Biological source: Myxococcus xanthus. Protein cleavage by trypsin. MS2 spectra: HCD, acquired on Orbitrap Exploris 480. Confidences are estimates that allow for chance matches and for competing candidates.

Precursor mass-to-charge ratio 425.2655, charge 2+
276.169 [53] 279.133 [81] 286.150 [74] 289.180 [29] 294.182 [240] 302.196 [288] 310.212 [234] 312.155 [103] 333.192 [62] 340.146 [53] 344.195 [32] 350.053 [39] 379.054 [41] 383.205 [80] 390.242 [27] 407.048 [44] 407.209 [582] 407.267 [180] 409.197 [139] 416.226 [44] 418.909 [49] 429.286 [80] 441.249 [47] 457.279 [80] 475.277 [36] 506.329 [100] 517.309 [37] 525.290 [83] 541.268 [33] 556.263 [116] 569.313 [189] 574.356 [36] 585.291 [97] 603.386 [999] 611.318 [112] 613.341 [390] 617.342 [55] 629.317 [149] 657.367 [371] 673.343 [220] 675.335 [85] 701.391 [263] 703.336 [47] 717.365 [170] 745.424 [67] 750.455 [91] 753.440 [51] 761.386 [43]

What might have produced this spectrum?
VFPVLFK, confident, 99%

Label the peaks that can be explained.
276.169 (y2-H2O+), 294.182 (y2+), 302.196 (y5++), 310.212 (int(PVL)), 344.195 (b3+), 390.242 (y3-NH3+), 407.267 (y3+), 457.279 (int(FPVL)), 506.329 (y4+), 603.386 (y5+), 750.455 (y6+)

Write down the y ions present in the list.
y2, y3, y4, y5 and y6.